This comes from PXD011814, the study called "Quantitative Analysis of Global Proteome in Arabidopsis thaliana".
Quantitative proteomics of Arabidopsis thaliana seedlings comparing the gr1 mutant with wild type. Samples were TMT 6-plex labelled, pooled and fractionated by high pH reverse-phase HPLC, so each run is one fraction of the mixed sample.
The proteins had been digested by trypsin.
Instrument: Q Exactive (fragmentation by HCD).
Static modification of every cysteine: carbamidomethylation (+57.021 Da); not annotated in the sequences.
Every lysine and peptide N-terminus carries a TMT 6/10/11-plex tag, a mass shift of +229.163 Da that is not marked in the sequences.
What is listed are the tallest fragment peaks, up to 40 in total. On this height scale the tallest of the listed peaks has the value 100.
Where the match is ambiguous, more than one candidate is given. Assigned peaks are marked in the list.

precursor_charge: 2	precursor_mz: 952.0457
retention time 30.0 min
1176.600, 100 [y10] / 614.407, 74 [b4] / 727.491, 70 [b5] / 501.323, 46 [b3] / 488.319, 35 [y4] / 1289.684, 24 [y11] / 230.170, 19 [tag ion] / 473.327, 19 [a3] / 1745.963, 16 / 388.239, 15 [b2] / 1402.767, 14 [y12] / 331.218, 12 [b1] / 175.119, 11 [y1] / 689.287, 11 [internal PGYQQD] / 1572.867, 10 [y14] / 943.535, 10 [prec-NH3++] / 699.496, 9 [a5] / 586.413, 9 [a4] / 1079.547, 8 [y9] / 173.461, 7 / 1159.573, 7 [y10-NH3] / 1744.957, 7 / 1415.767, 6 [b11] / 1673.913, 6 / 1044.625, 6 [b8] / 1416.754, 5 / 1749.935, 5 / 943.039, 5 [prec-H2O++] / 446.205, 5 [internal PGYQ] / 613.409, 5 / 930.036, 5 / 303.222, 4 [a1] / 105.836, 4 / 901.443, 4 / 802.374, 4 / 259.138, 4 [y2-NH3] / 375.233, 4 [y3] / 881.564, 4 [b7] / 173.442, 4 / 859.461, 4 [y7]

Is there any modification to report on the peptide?
No reportable modification.

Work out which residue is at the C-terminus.
The residue is arginine (R).

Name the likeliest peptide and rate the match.
TGLLLPGYQQDLVTR (very high)

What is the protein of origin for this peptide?
Beta-D-xylosidase 1 (BXL1, Q9FGY1), residues 505 to 519 (other genes whose proteins hold it: 3).

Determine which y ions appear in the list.
y1, y3, y4, y7, y9, y10, y11, y12 and y14.

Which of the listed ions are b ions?
b1, b2, b3, b4, b5, b7, b8 and b11.

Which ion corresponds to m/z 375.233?
At m/z 375.233 the ion is y3, which denotes the last 3 residues (VTR), charge 1+.